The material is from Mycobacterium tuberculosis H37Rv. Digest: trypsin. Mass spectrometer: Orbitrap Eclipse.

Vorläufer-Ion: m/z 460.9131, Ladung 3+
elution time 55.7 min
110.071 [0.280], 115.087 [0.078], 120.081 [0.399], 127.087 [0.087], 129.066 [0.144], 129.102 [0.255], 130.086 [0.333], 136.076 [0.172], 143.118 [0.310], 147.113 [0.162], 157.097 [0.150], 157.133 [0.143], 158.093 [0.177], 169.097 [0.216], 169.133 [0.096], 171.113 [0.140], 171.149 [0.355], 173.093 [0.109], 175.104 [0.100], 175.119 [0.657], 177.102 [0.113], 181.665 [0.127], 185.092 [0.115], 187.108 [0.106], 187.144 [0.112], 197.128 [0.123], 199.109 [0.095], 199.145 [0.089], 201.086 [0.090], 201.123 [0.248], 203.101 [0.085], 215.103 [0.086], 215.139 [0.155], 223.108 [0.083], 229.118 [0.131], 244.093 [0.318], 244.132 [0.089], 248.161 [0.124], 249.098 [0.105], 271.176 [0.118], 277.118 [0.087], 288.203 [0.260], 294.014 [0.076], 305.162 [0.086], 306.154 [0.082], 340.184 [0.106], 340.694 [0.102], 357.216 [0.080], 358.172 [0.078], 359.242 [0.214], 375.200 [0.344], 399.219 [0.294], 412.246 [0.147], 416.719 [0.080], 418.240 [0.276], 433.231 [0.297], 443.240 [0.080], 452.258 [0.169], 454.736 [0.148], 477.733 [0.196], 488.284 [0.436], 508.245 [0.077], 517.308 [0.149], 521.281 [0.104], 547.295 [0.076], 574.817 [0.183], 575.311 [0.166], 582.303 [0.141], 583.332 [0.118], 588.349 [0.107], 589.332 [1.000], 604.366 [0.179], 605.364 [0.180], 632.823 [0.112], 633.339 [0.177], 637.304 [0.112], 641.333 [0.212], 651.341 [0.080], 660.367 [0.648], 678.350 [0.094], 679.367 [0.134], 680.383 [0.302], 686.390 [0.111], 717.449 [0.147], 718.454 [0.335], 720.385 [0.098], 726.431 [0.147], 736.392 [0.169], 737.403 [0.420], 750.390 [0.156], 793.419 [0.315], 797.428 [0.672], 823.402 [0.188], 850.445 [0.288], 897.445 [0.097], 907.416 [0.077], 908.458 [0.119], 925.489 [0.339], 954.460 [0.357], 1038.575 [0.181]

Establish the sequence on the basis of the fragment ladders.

The uncharged mass of the precursor at m/z 460.9131 (3+) is 1379.717 Da.

In the y series, reading runs from the C-terminus and begins at water plus a proton (19.018):
y1 175.119: +156.101 = R
y2 288.203: +113.084 = L/I
y3 359.242: +71.039 = A
y4 488.284: +129.042 = E
y5 589.332: +101.048 = T
y6 660.367: +71.035 = A
y7 797.428: +137.061 = H
y8 925.489: +128.061 = Q
y9 1038.575: +113.086 = L/I
Delta (MH+ - last y): 342.15 = an unassigned stretch

What the steps support is {342.15}LQHATEALR; they leave the rest open. L is written for L/I.

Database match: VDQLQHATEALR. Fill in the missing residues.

VDQ accounts for the 342.15 gap (calc. 342.154).
The whole peptide comes to 1379.716 Da, against 1379.717 measured.

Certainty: 99%
Peak identities: 589.332 [y5], 797.428 [y7], 175.119 [y1], 660.367 [y6], 488.284 [y4], 925.489 [y8], 399.219 [y7++], 110.071 [immonium H], 288.203 [y2], 359.242 [y3], 641.333 [y11++], 574.817 [y10-H2O++], 1038.575 [y9], 158.093 [y1-NH3], 575.311 [y10-NH3++], 454.736 [y8-NH3++], 908.458 [y8-NH3], 271.176 [y2-NH3], 632.823 [y11-NH3++], 187.108 [a2], 215.103 [b2]